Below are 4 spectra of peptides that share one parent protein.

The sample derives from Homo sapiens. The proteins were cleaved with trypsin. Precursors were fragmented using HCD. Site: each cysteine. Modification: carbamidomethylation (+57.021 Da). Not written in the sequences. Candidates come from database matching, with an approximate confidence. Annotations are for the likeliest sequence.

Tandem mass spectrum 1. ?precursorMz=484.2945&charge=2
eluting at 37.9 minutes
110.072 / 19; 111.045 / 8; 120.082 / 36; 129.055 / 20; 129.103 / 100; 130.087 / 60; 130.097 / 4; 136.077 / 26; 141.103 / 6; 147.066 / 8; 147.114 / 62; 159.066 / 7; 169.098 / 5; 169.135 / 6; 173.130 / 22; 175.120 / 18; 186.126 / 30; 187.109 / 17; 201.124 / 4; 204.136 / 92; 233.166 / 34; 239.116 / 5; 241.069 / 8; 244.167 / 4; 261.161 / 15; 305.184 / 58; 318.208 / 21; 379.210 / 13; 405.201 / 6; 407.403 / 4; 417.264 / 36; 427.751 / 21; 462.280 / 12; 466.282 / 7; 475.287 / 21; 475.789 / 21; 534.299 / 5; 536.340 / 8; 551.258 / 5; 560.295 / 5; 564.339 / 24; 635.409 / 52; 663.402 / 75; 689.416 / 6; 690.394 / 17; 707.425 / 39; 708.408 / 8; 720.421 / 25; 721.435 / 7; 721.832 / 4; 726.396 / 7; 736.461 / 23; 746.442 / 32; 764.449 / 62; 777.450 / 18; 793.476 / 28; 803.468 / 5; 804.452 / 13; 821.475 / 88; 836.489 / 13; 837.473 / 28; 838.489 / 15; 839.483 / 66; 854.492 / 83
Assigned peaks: Imm-F = 120.08 | y1-H2O = 129.10 | y1-NH3 = 130.09 | y1 = 147.11 | int. VT-CO = 173.13 | y2-H2O = 186.13 | y2-NH3 = 187.11 | int. VT = 201.12 | y2 = 204.14 | a2 = 233.17 | b2 = 261.16 | y3 = 305.18 | b3 = 417.26 | y7(2+) = 427.75 | p-H2O(2+) = 475.29 | p-H2O(2+) isotope = 475.79 | y5-NH3 = 534.30 | a4 = 536.34 | b4 = 564.34 | a5 = 635.41 | b5 = 663.40 | y6-H2O = 689.42 | y6-NH3 = 690.39 | y6 = 707.43 | b6-H2O = 746.44 | b6 = 764.45 | a7 = 793.48 | b7-H2O = 803.47 | b7-NH3 = 804.45 | b7 = 821.48 | y7-H2O = 836.49 | y7-NH3 = 837.47 | y7 = 854.49
Candidate: IFRFVTGK
Certainty: 99%
Close rivals: none close

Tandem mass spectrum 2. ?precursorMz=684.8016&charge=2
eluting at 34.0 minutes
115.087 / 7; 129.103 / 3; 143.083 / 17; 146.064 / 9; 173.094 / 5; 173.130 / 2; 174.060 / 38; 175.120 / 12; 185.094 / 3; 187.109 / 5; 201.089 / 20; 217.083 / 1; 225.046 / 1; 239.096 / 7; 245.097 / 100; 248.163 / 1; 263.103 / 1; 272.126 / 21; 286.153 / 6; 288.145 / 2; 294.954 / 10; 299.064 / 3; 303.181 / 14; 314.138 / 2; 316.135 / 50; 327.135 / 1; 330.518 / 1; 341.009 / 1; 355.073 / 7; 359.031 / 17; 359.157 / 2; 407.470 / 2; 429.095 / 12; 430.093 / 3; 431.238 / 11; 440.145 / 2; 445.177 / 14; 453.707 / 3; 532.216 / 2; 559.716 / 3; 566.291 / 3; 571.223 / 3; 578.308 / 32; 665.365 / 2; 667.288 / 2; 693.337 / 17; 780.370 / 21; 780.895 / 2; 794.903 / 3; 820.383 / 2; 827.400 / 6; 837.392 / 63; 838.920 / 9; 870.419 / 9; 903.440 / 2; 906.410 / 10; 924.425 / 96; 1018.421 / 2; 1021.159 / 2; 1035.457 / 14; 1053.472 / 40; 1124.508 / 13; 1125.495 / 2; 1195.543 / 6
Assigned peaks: int. AA-CO = 115.09 | int. AA = 143.08 | a1 = 146.06 | int. AE-CO = 173.09 | b1 = 174.06 | y1 = 175.12 | int. AE = 201.09 | int. ES = 217.08 | b2 = 245.10 | int. DF = 263.10 | int. AAE = 272.13 | y2-NH3 = 286.15 | y2 = 303.18 | b3 = 316.14 | int. AAES = 359.16 | y3 = 431.24 | b4 = 445.18 | y8-H2O(2+) = 453.71 | b5 = 532.22 | b6-H2O = 571.22 | y4 = 578.31 | y5 = 693.34 | y6 = 780.37 | y7 = 837.39 | y8-H2O = 906.41 | y8 = 924.43 | y9-H2O = 1035.46 | y9 = 1053.47 | y10 = 1124.51 | y11 = 1195.54
Candidate: (ac)-MAAESGSDFQQR
Certainty: 99%
Close rivals: none close

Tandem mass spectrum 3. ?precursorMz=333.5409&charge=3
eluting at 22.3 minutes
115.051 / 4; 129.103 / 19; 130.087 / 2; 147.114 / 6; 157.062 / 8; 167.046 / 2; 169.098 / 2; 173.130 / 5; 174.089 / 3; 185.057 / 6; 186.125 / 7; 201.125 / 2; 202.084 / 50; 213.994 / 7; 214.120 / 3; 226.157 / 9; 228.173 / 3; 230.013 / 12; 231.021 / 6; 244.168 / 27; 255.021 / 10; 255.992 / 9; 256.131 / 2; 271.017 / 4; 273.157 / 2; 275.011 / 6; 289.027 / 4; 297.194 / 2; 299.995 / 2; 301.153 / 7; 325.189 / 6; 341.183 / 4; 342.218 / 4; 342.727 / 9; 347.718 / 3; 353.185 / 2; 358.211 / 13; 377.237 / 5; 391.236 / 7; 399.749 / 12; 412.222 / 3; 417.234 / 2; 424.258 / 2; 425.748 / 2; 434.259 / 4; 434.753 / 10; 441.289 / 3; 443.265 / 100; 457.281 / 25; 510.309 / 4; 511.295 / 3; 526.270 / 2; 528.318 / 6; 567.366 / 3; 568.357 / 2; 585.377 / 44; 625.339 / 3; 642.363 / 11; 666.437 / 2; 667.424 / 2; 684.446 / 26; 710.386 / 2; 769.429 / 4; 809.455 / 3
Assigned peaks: y1-H2O = 129.10 | y1-NH3 = 130.09 | y1 = 147.11 | a2 = 173.13 | int. SN-CO = 174.09 | int. NV-CO = 186.13 | b2 = 201.13 | int. SN = 202.08 | int. NV = 214.12 | y2-H2O = 226.16 | int. VK = 228.17 | y2 = 244.17 | int. SNV = 301.15 | y3-NH3 = 341.18 | int. NVK = 342.22 | y6(2+) = 342.73 | y3 = 358.21 | y7-NH3(2+) = 391.24 | y7(2+) = 399.75 | y8-H2O(2+) = 434.26 | y8-NH3(2+) = 434.75 | int. NVKV = 441.29 | y8(2+) = 443.27 | y4 = 457.28 | y5 = 585.38 | y6-NH3 = 667.42 | y6 = 684.45
Candidate: ISNVKVNPK
Certainty: 99%
Close rivals: none close

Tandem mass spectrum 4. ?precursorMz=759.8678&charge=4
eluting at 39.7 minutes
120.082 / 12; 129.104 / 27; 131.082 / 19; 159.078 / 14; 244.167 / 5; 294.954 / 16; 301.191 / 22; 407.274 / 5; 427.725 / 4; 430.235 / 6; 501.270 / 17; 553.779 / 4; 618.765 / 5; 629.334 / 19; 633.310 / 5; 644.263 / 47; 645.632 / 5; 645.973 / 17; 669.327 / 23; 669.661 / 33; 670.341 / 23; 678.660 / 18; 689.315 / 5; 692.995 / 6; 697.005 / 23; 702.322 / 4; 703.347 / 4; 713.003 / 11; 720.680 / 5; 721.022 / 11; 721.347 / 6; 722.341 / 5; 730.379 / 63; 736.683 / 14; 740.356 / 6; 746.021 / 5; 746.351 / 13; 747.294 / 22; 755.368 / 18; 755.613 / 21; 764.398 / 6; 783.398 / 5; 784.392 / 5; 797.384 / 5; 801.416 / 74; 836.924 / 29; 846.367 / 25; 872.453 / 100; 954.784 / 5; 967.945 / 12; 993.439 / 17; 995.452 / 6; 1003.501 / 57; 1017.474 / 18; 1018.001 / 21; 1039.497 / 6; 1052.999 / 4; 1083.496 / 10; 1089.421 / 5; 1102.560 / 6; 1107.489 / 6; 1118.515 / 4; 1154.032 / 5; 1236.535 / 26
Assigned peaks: Imm-F = 120.08 | y1-H2O = 129.10 | a2 = 131.08 | b2 = 159.08 | y2 = 244.17 | y3 = 301.19 | y9-H2O(2+) = 427.73 | y4 = 430.24 | y5 = 501.27 | b11(2+) = 618.77 | y6 = 629.33 | b17(3+) = 645.63 | b18(3+) = 678.66 | b19(3+) = 722.34 | y7 = 730.38 | b20(3+) = 746.02 | b20(3+) isotope = 746.35 | b7 = 747.29 | p-H2O(4+) = 755.37 | p-NH3(4+) = 755.61 | y8-H2O = 783.40 | y8-NH3 = 784.39 | y8 = 801.42 | y16(2+) = 836.92 | b8 = 846.37 | y9 = 872.45 | b17(2+) = 967.95 | b9 = 993.44 | y10 = 1003.50 | b18(2+) = 1017.47 | y11 = 1102.56 | b10 = 1107.49 | b20(2+) = 1118.52 | b21(2+) = 1154.03 | b11 = 1236.54
Candidate: SADSDRDVFNEKPSKEEVMAATQAEGPK
Certainty: 99%
Close rivals: none close

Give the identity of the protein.
Peptidylprolyl isomerase domain and WD repeat-containing protein 1 (PPWD1, Q96BP3).

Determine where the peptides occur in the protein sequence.
MAAESGSDFQQR (1-12), IFRFVTGK (306-313), SADSDRDVFNEKPSKEEVMAATQAEGPK (461-488), ISNVKVNPK (622-630).

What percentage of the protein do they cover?
covered=57; length=646 residues; coverage=9%